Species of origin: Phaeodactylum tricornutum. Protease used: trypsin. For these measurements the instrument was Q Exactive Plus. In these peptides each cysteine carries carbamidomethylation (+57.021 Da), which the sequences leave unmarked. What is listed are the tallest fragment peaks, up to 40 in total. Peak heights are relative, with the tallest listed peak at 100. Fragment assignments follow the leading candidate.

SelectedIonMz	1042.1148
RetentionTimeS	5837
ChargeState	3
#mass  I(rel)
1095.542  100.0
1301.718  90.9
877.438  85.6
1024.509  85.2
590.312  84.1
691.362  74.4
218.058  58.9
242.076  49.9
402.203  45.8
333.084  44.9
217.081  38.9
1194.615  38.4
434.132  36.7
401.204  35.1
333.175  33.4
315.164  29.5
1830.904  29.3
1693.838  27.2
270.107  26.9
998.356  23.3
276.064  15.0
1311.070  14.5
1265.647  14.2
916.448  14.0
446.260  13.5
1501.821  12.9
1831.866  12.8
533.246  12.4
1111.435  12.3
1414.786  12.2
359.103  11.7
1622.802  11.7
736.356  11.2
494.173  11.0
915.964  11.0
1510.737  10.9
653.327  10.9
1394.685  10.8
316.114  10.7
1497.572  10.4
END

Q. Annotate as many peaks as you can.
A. 217.081 internal-DT, 218.058 b2, 276.064 internal-CD, 315.164 y3-H2O, 316.114 internal-DEA, 333.084 b3, 333.175 y3, 434.132 b4, 446.260 y4, 590.312 y6, 691.362 y7, 877.438 y8, 1024.509 y9, 1095.542 y10, 1194.615 y11, 1265.647 y12, 1394.685 y13, 1622.802 y15, 1693.838 y16, 1830.904 y17

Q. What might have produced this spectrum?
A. GCDTADCNDDAVHALDEAVAFWTGSLEGK
Conf.: secure, 99%

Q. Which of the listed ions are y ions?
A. y3, y4, y6, y7, y8, y9, y10, y11, y12, y13, y15, y16 and y17.